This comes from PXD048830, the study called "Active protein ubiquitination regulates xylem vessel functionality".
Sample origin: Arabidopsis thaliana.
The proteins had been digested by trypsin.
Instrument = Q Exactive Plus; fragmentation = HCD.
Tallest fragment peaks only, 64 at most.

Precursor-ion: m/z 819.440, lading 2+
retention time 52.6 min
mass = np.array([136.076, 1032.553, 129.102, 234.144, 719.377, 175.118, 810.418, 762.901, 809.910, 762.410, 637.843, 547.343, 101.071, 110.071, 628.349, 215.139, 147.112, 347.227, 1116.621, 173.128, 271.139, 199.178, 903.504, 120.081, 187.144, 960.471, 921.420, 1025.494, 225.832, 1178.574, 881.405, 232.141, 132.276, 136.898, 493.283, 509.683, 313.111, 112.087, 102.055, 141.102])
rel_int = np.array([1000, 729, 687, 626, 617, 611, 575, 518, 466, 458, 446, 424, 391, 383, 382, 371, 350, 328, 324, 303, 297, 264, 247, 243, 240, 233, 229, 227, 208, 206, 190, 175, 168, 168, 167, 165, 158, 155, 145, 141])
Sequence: LSYK[GG]EQEVSLLSK
Probability: 99%
Molecular formula: C72H120N18O25 | Theoretical neutral mass: 1636.8672 Da | Intensity explained: 50% | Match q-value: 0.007 | Precursor neutral mass: 1636.865 Da | Stretches of unproven order: Q6-V8
Peak assignments:
101.071: Imm-Q
102.055: Imm-E
129.102: y1-H2O
136.076: Imm-Y
147.112: y1
173.128: a2
234.144: y2
347.227: y3
547.343: y5
637.843: y10++
719.377: y11++
762.901: y12++
903.504: y8
1032.553: y9
1178.574: b9